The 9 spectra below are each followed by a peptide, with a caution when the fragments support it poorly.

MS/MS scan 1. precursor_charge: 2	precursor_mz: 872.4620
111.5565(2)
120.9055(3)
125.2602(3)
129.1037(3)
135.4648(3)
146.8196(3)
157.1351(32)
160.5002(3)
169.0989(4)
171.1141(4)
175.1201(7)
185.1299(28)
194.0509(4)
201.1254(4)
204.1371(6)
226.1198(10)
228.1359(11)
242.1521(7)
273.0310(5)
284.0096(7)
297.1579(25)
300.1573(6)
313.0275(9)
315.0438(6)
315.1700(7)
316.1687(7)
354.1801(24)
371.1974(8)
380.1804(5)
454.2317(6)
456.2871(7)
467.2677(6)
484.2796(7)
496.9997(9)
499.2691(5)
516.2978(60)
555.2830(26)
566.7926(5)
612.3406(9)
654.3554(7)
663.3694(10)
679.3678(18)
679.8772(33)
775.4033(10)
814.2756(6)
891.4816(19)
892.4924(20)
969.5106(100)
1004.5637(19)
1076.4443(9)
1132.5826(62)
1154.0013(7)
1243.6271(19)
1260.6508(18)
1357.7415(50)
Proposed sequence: INSAPQQIEVFPPFR with an M+1 precursor (75%); INSAPQQ(+0.98)IEVFPPFR (5%); INSAPQ(+0.98)QIEVFPPFR (5%)
Ions assigned for the leading candidate:
m/z 516.30: y(4)
m/z 1357.74: y(11)
m/z 297.16: b(3)-H2O
m/z 354.18: internal PQQ
m/z 892.49: y(7) iso1
m/z 891.48: y(7)
m/z 1004.56: y(8)
m/z 679.37: y(11) 2+
m/z 228.14: b(2)
m/z 663.37: y(5)
m/z 371.20: internal QIE
m/z 315.17: b(3)
m/z 175.12: y(1)
m/z 467.27: internal PQQI
m/z 499.27: y(4)-NH3

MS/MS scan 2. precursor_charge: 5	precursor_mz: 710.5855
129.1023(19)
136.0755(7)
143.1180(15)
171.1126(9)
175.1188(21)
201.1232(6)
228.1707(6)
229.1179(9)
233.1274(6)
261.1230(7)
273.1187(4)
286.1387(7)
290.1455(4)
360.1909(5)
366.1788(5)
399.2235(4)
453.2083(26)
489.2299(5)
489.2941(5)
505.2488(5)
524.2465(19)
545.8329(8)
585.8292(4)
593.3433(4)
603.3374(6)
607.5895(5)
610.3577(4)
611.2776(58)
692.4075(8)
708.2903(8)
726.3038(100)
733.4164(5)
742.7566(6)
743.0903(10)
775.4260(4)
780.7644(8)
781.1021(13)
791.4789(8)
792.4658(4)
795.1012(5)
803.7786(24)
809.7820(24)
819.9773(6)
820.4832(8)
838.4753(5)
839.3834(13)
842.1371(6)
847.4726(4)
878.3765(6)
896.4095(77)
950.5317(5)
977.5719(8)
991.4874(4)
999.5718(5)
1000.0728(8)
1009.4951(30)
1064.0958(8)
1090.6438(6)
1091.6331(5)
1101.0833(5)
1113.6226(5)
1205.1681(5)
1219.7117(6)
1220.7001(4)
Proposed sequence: VKVEHVVSVLEKKYPYVEVNSILGIDSAYDR (98%)
Modified residues: none
Molecular formula: C162H258N40O49
Share of listed intensity explained: 84%
Ions assigned:
m/z 726.30: y(6)
m/z 896.41: y(8)
m/z 611.28: y(5)
m/z 1009.50: y(9)
m/z 453.21: y(3)
m/z 809.78: b(21) 3+
m/z 175.12: y(1)
m/z 524.25: y(4)
m/z 143.12: internal LG-CO
m/z 781.10: b(20) 3+ iso1
m/z 839.38: y(7)
m/z 743.09: b(19) 3+ iso1
m/z 229.12: internal VE
m/z 171.11: internal LG
m/z 692.41: b(6)
m/z 780.76: b(20) 3+
m/z 708.29: y(6)-H2O
m/z 977.57: b(9)
m/z 1064.10: b(18) 2+
m/z 1000.07: b(17) 2+ iso1
m/z 545.83: b(10) 2+
m/z 791.48: b(7)
m/z 820.48: b(14) 2+ iso1
m/z 136.08: Imm-Y
m/z 286.14: internal GID
m/z 261.12: internal YP
m/z 228.17: b(2)
m/z 201.12: internal SI
m/z 1219.71: b(11)
m/z 819.98: b(14) 2+
m/z 742.76: b(19) 3+
m/z 233.13: internal YP-CO
m/z 1113.62: b(19) 2+
m/z 999.57: b(17) 2+
m/z 505.25: y(9) 2+
m/z 366.18: internal VEH
m/z 489.29: b(9) 2+
m/z 1205.17: b(21)-H2O 2+
m/z 489.23: internal PYVE
m/z 360.19: internal PYV
m/z 991.49: y(9)-H2O
m/z 610.36: b(11) 2+
m/z 847.47: b(22) 3+
m/z 399.22: internal LGID
m/z 273.12: y(2)-NH3
m/z 290.15: y(2)
m/z 593.34: b(5)

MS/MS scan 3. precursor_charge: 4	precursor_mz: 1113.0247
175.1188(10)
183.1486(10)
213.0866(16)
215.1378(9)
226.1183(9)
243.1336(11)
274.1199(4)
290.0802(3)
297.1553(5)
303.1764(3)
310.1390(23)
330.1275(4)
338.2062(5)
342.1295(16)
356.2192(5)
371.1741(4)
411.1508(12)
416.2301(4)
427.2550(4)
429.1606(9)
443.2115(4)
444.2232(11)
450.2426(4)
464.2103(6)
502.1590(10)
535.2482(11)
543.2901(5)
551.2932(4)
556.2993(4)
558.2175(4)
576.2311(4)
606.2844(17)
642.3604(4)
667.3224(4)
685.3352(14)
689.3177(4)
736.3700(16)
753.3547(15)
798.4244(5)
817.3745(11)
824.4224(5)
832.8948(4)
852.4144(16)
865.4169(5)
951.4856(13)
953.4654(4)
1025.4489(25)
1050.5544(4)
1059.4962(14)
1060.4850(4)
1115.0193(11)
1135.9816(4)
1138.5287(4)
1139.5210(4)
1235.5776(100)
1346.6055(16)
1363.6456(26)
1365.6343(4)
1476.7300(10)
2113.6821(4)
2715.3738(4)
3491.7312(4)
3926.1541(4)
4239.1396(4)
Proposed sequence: EILAEELC(+57.02)TPPDPGAAFVVVEC(+57.02)PDESFIQPIC(+57.02)ENATFQR (90%)
Modified residues: carbamidomethylation on C8, carbamidomethylation on C22 and carbamidomethylation on C32
Molecular formula: C195H298N48O65S3
Share of listed intensity explained: 72%
Ions assigned:
m/z 1235.58: y(10)
m/z 1363.65: y(11)
m/z 1025.45: y(8)
m/z 310.14: internal PPD
m/z 342.13: internal PDE
m/z 213.09: internal PD
m/z 1346.61: y(11)-NH3
m/z 736.37: y(6)
m/z 685.34: b(6)
m/z 1059.50: b(9)
m/z 243.13: b(2)
m/z 535.25: internal PPDPGA
m/z 444.22: internal PGAAF
m/z 1476.73: y(12)
m/z 502.16: internal EC(+57.02)PD
m/z 175.12: y(1)
m/z 226.12: internal QP
m/z 215.14: a(2)
m/z 429.16: internal PDES
m/z 464.21: internal PPDPG
m/z 798.42: b(7)
m/z 543.29: internal PGAAFV
m/z 865.42: y(7)
m/z 297.16: internal PGAA
m/z 338.21: b(3)-H2O
m/z 356.22: b(3)
m/z 443.21: internal LAEE
m/z 689.32: internal PDESFI
m/z 427.26: b(4)
m/z 667.32: b(6)-H2O
m/z 576.23: internal PDESF
m/z 371.17: internal PIC(+57.02)
m/z 551.29: y(4)
m/z 1138.53: y(9)
m/z 556.30: b(5)
m/z 274.12: internal LC(+57.02)
m/z 450.24: y(3)
m/z 330.13: internal AEE
m/z 290.08: internal EC(+57.02)
m/z 303.18: y(2)

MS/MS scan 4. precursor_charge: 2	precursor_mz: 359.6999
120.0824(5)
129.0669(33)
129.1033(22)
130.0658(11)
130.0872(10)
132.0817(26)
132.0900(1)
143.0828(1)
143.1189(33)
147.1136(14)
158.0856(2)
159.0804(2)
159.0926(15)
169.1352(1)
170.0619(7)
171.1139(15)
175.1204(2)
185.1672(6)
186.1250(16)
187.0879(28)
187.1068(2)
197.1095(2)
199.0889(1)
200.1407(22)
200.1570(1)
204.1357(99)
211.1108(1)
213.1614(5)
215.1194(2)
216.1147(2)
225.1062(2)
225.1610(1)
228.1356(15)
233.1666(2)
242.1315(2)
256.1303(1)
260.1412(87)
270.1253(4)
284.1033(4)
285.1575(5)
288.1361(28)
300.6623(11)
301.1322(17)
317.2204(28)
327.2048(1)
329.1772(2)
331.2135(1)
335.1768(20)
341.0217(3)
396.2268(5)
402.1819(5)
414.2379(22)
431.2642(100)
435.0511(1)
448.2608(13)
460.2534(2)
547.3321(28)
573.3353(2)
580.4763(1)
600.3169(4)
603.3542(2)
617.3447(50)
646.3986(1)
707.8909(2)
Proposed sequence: TWNIGK (70%); TWNLGK (30%)
The I/L forms fit the peaks equally well.
Ions assigned for the leading candidate:
m/z 431.26: y(4)
m/z 204.14: y(2)
m/z 260.14: a(2)
m/z 617.34: y(5)
m/z 143.12: internal IG-CO
m/z 288.14: b(2)
m/z 317.22: y(3)
m/z 200.14: internal NI-CO
m/z 129.10: y(1)-H2O
m/z 414.24: y(4)-NH3
m/z 301.13: internal WN
m/z 186.13: y(2)-H2O
m/z 228.14: internal NI
m/z 171.11: internal IG
m/z 159.09: Imm-W
m/z 147.11: y(1)
m/z 300.66: y(5)-NH3 2+
m/z 130.09: y(1)-NH3
m/z 285.16: internal NIG
m/z 402.18: b(3)
m/z 270.13: b(2)-H2O
m/z 600.32: y(5)-NH3
m/z 187.11: y(2)-NH3

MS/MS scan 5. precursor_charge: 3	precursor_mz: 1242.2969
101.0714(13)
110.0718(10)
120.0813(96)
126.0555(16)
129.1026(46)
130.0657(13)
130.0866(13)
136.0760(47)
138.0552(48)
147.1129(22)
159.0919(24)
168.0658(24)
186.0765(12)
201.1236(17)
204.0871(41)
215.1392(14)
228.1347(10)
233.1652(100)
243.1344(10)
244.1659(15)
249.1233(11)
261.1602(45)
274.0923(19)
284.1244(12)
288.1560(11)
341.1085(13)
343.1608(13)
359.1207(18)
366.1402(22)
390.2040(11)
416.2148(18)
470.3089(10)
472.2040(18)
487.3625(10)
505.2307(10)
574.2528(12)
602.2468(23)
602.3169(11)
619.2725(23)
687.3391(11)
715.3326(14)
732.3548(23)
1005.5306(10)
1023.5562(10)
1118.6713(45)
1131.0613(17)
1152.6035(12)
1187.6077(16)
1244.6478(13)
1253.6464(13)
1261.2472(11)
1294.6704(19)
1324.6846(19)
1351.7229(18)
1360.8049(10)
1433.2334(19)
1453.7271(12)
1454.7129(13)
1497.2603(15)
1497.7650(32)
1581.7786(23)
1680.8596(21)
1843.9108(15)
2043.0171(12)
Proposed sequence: FIEDNIEYITIIAFAQYVQEATFEEMEKLVK (99%)
Modified residues: none
Molecular formula: C173H262N36O53S
Share of listed intensity explained: 63%
Ions assigned:
m/z 233.17: a(2)
m/z 120.08: Imm-F
m/z 136.08: Imm-Y
m/z 129.10: y(1)-H2O
m/z 261.16: b(2)
m/z 1497.77: y(25) 2+ iso1
m/z 1581.78: y(13)
m/z 732.35: b(6)
m/z 619.27: b(5)
m/z 602.25: b(5)-NH3
m/z 147.11: y(1)
m/z 1680.86: y(14)
m/z 1324.68: y(11)
m/z 1294.67: y(22) 2+
m/z 472.20: internal IEDN
m/z 359.12: internal EDN
m/z 1131.06: y(19) 2+
m/z 1187.61: y(20) 2+
m/z 1497.26: y(25) 2+
m/z 1843.91: y(15)
m/z 715.33: b(6)-NH3
m/z 215.14: internal IT
m/z 341.11: internal EDN-H2O
m/z 1253.65: y(10)
m/z 130.09: y(1)-NH3
m/z 101.07: Imm-Q
m/z 343.16: internal DNI
m/z 1453.73: y(12)
m/z 2043.02: y(17)
m/z 1152.60: y(9)
m/z 390.20: b(3)
m/z 249.12: internal TF
m/z 243.13: internal IE
m/z 228.13: internal NI
m/z 487.36: y(4)
m/z 505.23: b(4)
m/z 1005.53: y(8)

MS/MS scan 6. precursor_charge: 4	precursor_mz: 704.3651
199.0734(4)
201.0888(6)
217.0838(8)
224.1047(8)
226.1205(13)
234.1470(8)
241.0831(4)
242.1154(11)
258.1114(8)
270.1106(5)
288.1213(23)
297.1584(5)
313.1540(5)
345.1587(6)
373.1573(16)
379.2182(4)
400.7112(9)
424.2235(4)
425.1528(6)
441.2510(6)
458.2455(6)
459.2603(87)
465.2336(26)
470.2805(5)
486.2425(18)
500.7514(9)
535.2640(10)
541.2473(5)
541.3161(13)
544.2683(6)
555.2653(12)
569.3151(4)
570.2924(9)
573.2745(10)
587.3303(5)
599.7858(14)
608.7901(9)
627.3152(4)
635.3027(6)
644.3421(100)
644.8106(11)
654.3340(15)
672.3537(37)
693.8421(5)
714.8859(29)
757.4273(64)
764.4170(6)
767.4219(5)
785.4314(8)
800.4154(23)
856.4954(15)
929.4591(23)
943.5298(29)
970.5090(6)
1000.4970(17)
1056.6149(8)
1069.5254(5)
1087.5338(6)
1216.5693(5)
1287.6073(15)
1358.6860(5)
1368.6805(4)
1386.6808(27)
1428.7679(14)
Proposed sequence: IRAEAMQEASEAVPSGMLSVLGQPQSK (99%)
Modified residues: none
Molecular formula: C118H200N34O41S2
Share of listed intensity explained: 89%
Ions assigned:
m/z 644.34: y(6)
m/z 459.26: y(4)
m/z 757.43: y(7)
m/z 672.35: b(6)
m/z 714.89: y(14) 2+
m/z 943.53: y(9)
m/z 1386.68: b(13)
m/z 465.23: b(8) 2+
m/z 800.42: b(7)
m/z 288.12: internal EAS
m/z 929.46: b(8)
m/z 486.24: internal PSGML
m/z 1000.50: b(9)
m/z 373.16: internal PSGM
m/z 856.50: y(8)
m/z 1287.61: b(12)
m/z 1428.77: y(14)
m/z 599.79: b(11)-H2O 2+
m/z 226.12: internal QP
m/z 541.32: b(5)
m/z 242.12: internal PSG
m/z 535.26: b(10)-H2O 2+
m/z 573.27: internal PSGMLS
m/z 400.71: b(7) 2+
m/z 608.79: b(11) 2+
m/z 500.75: b(9) 2+
m/z 570.29: y(5)-NH3
m/z 1056.61: y(10)
m/z 234.15: y(2)
m/z 224.10: internal PSG-H2O
m/z 258.11: internal QE
m/z 217.08: internal SE
m/z 544.27: b(10) 2+
m/z 1087.53: b(10)
m/z 201.09: internal AE
m/z 635.30: b(12)-H2O 2+
m/z 764.42: y(15) 2+
m/z 441.25: y(4)-H2O
m/z 693.84: b(13) 2+
m/z 1358.69: a(13)
m/z 470.28: b(4)
m/z 270.11: internal EAS-H2O
m/z 1216.57: b(11)
m/z 313.15: internal PQS
m/z 1069.53: b(10)-H2O
m/z 199.07: internal SE-H2O
m/z 1368.68: b(13)-H2O
m/z 569.32: y(5)-H2O
m/z 379.22: y(7) 2+
m/z 627.32: y(6)-NH3

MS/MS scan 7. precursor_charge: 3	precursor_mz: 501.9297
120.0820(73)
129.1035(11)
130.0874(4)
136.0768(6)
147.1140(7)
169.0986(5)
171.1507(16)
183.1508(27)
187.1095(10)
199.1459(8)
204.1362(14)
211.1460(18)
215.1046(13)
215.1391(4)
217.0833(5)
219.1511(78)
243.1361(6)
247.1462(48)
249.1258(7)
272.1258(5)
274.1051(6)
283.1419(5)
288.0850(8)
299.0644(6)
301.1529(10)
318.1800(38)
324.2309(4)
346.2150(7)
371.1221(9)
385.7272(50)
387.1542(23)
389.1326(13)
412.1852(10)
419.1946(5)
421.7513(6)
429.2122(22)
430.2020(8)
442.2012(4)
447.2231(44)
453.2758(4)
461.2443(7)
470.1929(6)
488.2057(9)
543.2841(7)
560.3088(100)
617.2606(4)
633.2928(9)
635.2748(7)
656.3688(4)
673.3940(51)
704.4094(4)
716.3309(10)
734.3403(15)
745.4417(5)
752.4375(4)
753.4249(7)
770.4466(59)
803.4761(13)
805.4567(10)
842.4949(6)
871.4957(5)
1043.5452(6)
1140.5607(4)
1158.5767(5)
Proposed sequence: FVVDGDTPLIENGK (99%)
Modified residues: none
Molecular formula: C67H106N16O23
Share of listed intensity explained: 87%
Ions assigned:
m/z 560.31: y(5)
m/z 219.15: a(2)
m/z 120.08: Imm-F
m/z 770.45: y(7)
m/z 673.39: y(6)
m/z 385.73: y(7) 2+
m/z 247.15: b(2)
m/z 447.22: y(4)
m/z 318.18: y(3)
m/z 183.15: internal PL-CO
m/z 387.15: internal VDGD
m/z 429.21: y(4)-H2O
m/z 211.15: internal PL
m/z 171.15: internal VV-CO
m/z 734.34: b(7)
m/z 204.14: y(2)
m/z 215.10: internal VD
m/z 389.13: internal DGDT
m/z 129.10: y(1)-H2O
m/z 716.33: b(7)-H2O
m/z 301.15: y(3)-NH3
m/z 187.11: y(2)-NH3
m/z 633.29: b(6)
m/z 199.15: internal VV
m/z 288.09: internal DGD
m/z 147.11: y(1)
m/z 346.22: b(3)
m/z 543.28: y(5)-NH3
m/z 753.42: y(7)-NH3
m/z 461.24: b(4)
m/z 1043.55: y(10)
m/z 274.11: internal GDT
m/z 243.14: internal IE
m/z 272.13: internal VDG
m/z 1158.58: y(11)
m/z 871.50: y(8)
m/z 217.08: internal DT
m/z 453.28: internal PLIE
m/z 130.09: y(1)-NH3
m/z 1140.56: y(11)-H2O
m/z 752.44: y(7)-H2O
m/z 215.14: internal IE-CO
m/z 656.37: y(6)-NH3
m/z 324.23: internal PLI

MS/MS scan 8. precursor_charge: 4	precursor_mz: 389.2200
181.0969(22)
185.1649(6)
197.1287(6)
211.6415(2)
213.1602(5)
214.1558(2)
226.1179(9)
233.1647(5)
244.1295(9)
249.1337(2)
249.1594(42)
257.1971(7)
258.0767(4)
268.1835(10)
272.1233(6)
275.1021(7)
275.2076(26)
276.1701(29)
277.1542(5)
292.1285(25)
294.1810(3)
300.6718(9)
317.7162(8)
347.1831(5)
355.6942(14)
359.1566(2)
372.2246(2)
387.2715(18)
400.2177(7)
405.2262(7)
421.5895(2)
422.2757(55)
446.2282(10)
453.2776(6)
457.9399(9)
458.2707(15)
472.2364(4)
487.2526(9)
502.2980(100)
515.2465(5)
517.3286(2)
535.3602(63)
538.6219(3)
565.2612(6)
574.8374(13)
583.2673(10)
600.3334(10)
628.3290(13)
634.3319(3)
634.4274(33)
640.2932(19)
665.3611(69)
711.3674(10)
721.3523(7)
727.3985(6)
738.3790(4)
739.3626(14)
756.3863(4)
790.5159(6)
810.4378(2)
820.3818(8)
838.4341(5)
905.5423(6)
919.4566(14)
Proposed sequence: YQLDKDGVVLFKK with an M+1 precursor (90%)
Modified residues: none
Molecular formula: C73H117N17O20
Share of listed intensity explained: 37%
Ions assigned:
m/z 535.36: y(4)
m/z 422.28: y(3)
m/z 634.43: y(5)
m/z 275.21: y(2)
m/z 292.13: b(2)
m/z 919.46: b(8)
m/z 574.84: y(10) 2+
m/z 268.18: y(4) 2+
m/z 317.72: y(5) 2+
m/z 820.38: b(7)
m/z 257.20: y(2)-H2O
m/z 275.10: b(2)-NH3
m/z 400.22: internal KDGV
m/z 272.12: internal DGV
m/z 790.52: y(7)
m/z 905.54: y(8)
m/z 453.28: y(8) 2+
m/z 472.24: internal LDKD
m/z 359.16: internal DKD
m/z 517.33: y(9) 2+
m/z 211.64: y(3) 2+

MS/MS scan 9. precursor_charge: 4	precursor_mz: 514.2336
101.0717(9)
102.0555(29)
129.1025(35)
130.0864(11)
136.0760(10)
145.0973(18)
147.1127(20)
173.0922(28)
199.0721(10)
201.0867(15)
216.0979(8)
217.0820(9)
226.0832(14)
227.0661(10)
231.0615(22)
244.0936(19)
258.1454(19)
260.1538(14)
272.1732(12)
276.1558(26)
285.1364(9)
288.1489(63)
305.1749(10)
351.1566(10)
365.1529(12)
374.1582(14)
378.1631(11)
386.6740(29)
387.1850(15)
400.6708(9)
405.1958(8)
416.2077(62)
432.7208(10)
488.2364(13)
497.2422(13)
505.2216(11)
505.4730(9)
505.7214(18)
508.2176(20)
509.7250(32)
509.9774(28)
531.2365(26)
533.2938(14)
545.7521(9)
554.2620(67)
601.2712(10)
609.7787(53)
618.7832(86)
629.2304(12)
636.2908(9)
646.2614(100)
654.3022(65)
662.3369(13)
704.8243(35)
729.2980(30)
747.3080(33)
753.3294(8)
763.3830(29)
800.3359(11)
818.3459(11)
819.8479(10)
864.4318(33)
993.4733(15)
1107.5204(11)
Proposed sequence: RMQN(+0.98)DTAENETTEKEEK (95%)
Modified residues: deamidation on N4
Molecular formula: C80H132N24O37S
Share of listed intensity explained: 87%
Ions assigned:
m/z 646.26: b(5)
m/z 618.78: y(10) 2+
m/z 554.26: y(9) 2+
m/z 654.30: y(11) 2+
m/z 288.15: b(2)
m/z 416.21: b(3)
m/z 609.78: y(10)-H2O 2+
m/z 704.82: y(12) 2+
m/z 129.10: y(1)-H2O
m/z 864.43: y(7)
m/z 747.31: b(6)
m/z 509.73: precursor-H2O 4+
m/z 729.30: b(6)-H2O
m/z 102.06: Imm-E
m/z 763.38: y(6)
m/z 509.98: precursor-NH3 4+
m/z 173.09: internal TA
m/z 531.24: b(4)
m/z 276.16: y(2)
m/z 231.06: internal N(+0.98)D
m/z 147.11: y(1)
m/z 244.09: internal QN(+0.98)
m/z 258.15: y(2)-H2O
m/z 145.10: internal TA-CO
m/z 993.47: y(8)
m/z 201.09: internal AE
m/z 387.19: y(3)-H2O
m/z 533.29: y(4)
m/z 374.16: b(6) 2+
m/z 260.15: a(2)
m/z 497.24: y(8) 2+
m/z 662.34: y(5)
m/z 488.24: y(8)-H2O 2+
m/z 629.23: b(5)-NH3
m/z 365.15: b(6)-H2O 2+
m/z 1107.52: y(9)
m/z 800.34: b(7)-H2O
m/z 818.35: b(7)
m/z 130.09: y(1)-NH3
m/z 199.07: internal DT-H2O
m/z 432.72: y(7) 2+
m/z 819.85: y(14) 2+
m/z 400.67: b(7)-H2O 2+
m/z 101.07: Imm-Q
m/z 217.08: internal DT
m/z 545.75: y(9)-NH3 2+
m/z 216.10: internal QN(+0.98)-CO
m/z 753.33: y(13)-H2O 2+
m/z 405.20: y(3)

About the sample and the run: The sample comes from Homo sapiens. The peptides come from proteins digested with trypsin. The experiment used HCD for fragmentation.